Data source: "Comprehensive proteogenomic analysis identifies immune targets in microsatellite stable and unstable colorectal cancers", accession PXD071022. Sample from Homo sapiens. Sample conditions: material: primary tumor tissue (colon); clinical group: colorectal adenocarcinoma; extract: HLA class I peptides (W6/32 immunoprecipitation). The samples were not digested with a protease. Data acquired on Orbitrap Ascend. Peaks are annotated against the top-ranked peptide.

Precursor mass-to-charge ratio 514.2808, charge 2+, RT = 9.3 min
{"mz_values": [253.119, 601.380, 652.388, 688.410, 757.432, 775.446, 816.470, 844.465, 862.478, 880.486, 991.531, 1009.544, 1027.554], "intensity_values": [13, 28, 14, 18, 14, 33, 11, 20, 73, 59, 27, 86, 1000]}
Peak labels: y2 at 253.119, b5 at 601.380, b6 at 688.410, b7 at 775.446, b8 at 862.478, b7-H2O at 757.432, b8-H2O at 844.465, precursor at 1027.554
Leading candidate: RTKSKSSSF, 90%
Elemental formula: C43H74N14O15
Theoretical neutral mass: 1026.5458 Da
Precursor mass error: +1.2 ppm
Bonds covered: 4 of 8
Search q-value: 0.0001
Protein: Protein SCAF11 (SCAF11, Q99590)
Location: 946-954
Protein's organism: Homo sapiens
Observed mass: 1026.547 Da
Order not shown by the fragments: R1-K5